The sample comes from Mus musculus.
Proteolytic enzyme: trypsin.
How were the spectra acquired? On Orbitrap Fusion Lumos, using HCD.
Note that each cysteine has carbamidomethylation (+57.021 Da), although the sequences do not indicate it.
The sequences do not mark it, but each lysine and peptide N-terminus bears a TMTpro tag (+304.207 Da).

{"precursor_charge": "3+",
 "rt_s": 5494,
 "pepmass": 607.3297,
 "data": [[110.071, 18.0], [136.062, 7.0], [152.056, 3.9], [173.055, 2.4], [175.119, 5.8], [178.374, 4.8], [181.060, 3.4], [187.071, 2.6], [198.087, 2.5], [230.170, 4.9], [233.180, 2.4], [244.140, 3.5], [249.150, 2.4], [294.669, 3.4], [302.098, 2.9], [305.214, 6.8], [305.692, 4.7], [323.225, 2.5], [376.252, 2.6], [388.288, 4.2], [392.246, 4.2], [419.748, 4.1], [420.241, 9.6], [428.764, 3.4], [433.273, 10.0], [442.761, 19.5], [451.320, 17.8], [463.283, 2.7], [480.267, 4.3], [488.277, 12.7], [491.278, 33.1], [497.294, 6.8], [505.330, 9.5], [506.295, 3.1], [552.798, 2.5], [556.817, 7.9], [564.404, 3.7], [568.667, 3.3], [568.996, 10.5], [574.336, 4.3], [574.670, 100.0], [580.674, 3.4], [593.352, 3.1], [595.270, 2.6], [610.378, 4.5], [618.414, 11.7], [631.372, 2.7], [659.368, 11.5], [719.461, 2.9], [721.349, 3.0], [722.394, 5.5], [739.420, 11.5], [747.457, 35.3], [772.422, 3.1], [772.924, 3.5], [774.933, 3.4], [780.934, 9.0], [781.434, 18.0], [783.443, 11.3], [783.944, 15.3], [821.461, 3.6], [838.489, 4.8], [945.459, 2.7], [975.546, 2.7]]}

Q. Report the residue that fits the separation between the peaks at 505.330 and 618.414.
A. Spacing 113.084 -> leucine or isoleucine (L/I), residue mass 113.084.

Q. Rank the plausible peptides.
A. SLLEHVELPRS(ph)R
How sure: 99%

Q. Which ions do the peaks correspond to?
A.
imm(H): 110.071
y1: 175.119
y2-H3PO4: 244.140
y4-H3PO4++: 249.150
cleaved tag: 305.214
y5-H3PO4++: 305.692
b1: 392.246
y7-H3PO4++: 419.748
b5++: 442.761
y8-H3PO4++: 488.277
y4-H3PO4: 497.294
b2: 505.330
y9-H3PO4++: 552.798
b7++: 556.817
p-H3PO4+++: 574.670
y4: 595.270
y5-H3PO4: 610.378
b3: 618.414
a4: 719.461
y6-H3PO4: 739.420
b4: 747.457
y7-H3PO4: 838.489
y8-H3PO4: 975.546